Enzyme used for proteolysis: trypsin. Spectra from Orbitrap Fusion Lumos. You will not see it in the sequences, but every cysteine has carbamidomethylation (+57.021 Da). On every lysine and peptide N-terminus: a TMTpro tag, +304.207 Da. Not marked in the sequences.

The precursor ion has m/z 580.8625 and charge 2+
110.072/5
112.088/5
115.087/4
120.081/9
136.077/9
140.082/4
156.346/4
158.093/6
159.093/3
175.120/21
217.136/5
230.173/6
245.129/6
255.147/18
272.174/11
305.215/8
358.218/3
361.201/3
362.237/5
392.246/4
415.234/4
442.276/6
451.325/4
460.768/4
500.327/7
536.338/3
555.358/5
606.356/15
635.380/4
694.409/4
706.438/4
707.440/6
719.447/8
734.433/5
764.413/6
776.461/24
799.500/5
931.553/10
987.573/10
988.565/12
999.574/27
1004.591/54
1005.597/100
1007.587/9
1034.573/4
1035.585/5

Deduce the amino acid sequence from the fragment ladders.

A neutral mass of 1159.710 Da follows from the precursor at m/z 580.8625 with charge 2+.

y ladder, starting at 19.018 for water plus a proton, read from the C-terminus:
y1 175.120: +156.102 = R
y2 272.174: +97.054 = P
y4 442.276: +170.102 = perhaps A + V, or G + L/I (order unknown)
y5 555.358: +113.082 = L/I
How far from the last y ion to MH+? 605.36 = a stretch that the mass alone does not identify

b fragments, read from the N-terminus, starting with one proton (1.007):
b1 362.237: +361.230 = G with the terminal +304.21
b3 606.356: +244.119 = perhaps F + P, or L/I + M (order unknown)
b4 719.447: +113.091 = L/I
b5 776.461: +57.014 = G
Last b ion to whole peptide (MH+, less water): 366.25 = a stretch that the mass alone does not identify

b 776.461 plus y 272.174 differs from the neutral mass plus two protons by 113.09 = L/I

What the steps support is G[244.119]LGLPR; they leave the rest open. Mass does not tell L from I, so L stands for either.

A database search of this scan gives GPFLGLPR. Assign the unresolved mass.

Gap 244.119 -> PF (244.121)
Peptide mass: 1159.704 Da (calculated).

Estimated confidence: very strong
Annotation: {"y1": 175.120, "y2": 272.174, "y4": 442.276, "y5": 555.358, "b1": 362.237, "b3": 606.356, "b4": 719.447, "b5": 776.461, "y1-NH3": 158.093, "y2-NH3": 255.147, "PFLG internal": 415.234, "immonium R-NH3": 112.088, "immonium F": 120.081, "cleaved tag": 305.215}